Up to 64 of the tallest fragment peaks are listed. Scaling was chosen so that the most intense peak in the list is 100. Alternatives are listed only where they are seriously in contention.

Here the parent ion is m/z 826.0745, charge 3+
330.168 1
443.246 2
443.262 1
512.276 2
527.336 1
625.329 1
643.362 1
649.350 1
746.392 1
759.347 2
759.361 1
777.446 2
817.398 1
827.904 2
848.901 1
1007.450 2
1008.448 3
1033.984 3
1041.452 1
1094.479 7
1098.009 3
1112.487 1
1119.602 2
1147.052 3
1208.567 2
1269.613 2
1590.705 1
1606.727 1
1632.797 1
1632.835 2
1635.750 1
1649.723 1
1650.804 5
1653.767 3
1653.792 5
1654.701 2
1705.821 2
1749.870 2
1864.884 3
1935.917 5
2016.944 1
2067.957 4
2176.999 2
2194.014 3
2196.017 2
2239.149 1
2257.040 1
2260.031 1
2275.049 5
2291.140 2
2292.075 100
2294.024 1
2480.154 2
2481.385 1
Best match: AIPQMADSDEVAENIDKSLSNTK (prob. 0.90)
Modified residues: none | Calculated monoisotopic mass: 2475.1799 Da | Matched intensity: 60% | Neutral mass: 2475.202 Da | Stretches of unproven order: A1-I2, S8-E13, N14-D16, S18-K23
Explained peaks: y6 649.350, y7 777.446, y19^2 1033.984, y20^2 1098.009, y10 1119.602, y16 1749.870, y17 1864.884, y18 1935.917, y20-H2O 2176.999, y21-NH3 2275.049, y21 2292.075

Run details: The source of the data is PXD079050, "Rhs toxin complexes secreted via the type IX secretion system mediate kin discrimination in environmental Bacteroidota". Sample source (organism): Chryseobacterium nematophagum. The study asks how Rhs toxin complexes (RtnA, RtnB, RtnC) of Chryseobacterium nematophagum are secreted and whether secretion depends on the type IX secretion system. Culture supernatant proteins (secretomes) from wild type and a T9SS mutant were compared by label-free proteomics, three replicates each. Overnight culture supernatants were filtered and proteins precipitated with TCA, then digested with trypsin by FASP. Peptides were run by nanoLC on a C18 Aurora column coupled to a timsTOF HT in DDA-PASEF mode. Protease used: trypsin. Tandem mass spectra were obtained on timsTOF HT.